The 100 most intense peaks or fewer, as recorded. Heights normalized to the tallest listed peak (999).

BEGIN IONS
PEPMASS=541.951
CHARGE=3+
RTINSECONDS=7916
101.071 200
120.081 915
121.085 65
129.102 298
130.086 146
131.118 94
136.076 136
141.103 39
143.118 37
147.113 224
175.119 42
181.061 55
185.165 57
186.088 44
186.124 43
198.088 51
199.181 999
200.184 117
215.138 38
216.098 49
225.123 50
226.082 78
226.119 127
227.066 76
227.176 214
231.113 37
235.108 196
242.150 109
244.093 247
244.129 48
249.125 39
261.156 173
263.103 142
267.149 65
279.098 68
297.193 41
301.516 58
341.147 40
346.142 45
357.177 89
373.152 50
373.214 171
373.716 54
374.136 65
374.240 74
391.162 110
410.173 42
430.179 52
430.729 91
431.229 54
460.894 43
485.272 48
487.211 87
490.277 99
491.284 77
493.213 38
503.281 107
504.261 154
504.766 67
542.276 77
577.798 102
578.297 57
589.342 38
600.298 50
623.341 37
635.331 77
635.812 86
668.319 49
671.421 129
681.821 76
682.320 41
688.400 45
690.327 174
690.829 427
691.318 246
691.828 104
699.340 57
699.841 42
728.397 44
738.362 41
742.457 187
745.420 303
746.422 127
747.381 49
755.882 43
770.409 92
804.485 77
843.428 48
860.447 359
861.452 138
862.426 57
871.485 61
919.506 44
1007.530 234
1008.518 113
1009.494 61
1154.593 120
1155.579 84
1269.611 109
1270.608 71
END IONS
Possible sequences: {"LLQDFFNGK(cm)ELNK": 0.65}
Measured neutral mass: 1622.831 Da
Fragment annotation: y1 at 147.113; y2 at 261.156; y3 at 374.240; y4 at 503.281; y7 at 860.447; y7++ at 430.729; y8 at 1007.530; y8++ at 504.261; y9 at 1154.593; y9++ at 577.798; y10 at 1269.611; y11++ at 699.340; y12++ at 755.882; b2 at 227.176; y1-H2O at 129.102; y1-NH3 at 130.086; y2-NH3 at 244.129; y4-H2O at 485.272; y6-H2O at 728.397; y7-NH3 at 843.428; y11-H2O++ at 690.327; y11-NH3++ at 690.829; b5-NH3 at 600.298; b6-NH3 at 747.381; a2 at 199.181; QD-CO internal at 216.098; DF-CO internal at 235.108; LQ internal at 242.150; QD internal at 244.093; DF internal at 263.103; LQD internal at 357.177; QDF internal at 391.162; DFF internal at 410.173; immonium Q at 101.071; immonium F at 120.081; immonium F isotope at 121.085; a2 isotope at 200.184; y7++ isotope at 431.229; y8++ isotope at 504.766; y9++ isotope at 578.297; y11++ isotope at 699.841; y7 isotope at 861.452; y10 isotope at 1270.608

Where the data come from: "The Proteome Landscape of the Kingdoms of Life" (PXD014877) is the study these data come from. Sample details: organism: Gallus gallus; fraction: high-pH fraction 7. Enzyme: trypsin. These are HCD spectra acquired on Q Exactive.